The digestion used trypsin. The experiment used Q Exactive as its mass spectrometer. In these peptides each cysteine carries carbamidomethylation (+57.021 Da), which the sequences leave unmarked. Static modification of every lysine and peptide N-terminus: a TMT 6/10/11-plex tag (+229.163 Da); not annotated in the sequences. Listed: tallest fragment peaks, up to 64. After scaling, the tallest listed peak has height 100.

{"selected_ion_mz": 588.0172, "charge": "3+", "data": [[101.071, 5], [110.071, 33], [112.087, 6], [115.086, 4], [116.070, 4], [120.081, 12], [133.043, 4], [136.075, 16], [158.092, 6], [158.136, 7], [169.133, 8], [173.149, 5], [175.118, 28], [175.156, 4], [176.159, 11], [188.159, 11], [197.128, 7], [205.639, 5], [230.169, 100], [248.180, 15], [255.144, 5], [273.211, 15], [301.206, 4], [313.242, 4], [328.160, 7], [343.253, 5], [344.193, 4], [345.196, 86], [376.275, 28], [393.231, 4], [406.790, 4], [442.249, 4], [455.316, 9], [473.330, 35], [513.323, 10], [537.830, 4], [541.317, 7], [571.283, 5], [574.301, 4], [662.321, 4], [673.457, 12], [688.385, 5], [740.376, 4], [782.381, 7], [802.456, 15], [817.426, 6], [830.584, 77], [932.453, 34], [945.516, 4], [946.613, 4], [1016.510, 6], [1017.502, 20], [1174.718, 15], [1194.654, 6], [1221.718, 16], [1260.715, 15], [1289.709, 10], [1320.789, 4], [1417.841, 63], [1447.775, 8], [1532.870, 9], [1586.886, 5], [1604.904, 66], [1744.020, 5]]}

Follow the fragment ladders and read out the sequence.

For precursor m/z 588.0172 and charge 3+: neutral mass 1761.030 Da.

The y ions, taken from the C-terminus, build up from water plus a proton (19.018):
y1 376.275: +357.257 = K(+229.16)
y2 473.330: +97.055 = P
y3 830.584: +357.254 = K(+229.16)
y 1221.718: +391.134 = a stretch that the mass alone does not identify
y 1320.789: +99.071 = V
y 1417.841: +97.052 = P
Remainder from the last y ion to MH+: 344.20 = D with the terminal +229.16

b ladder, read from the N-terminal end, beginning with a proton (1.007):
b1 345.196: +344.189 = D with the terminal +229.16
b2 442.249: +97.053 = P
b3 541.317: +99.068 = V
b4 688.385: +147.068 = F
b5 817.426: +129.041 = E
b6 932.453: +115.027 = D
b7 1289.709: +357.256 = K(+229.16)
From the final b ion to the whole peptide (MH+ minus water): 454.32 = possibly K(+229.16) + P (order not shown)

The peptide in the match is DPVFEDKPK, at 1761.028 Da by calculation.

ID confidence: confident
Peak labels: 230.169 intact tag; 345.196 b1; 830.584 y3; 1417.841 y8; 473.330 y2; 932.453 b6; 376.275 y1; 1221.718 y6; 120.081 immonium F; 513.323 a3; 1289.709 b7; 455.316 y2-H2O; 169.133 int(PV-CO); 541.317 b3; 197.128 int(PV); 817.426 b5; 688.385 b4; 344.193 int(PVF); 1320.789 y7; 537.830 y5++; 442.249 b2; 945.516 int(PVFEDK)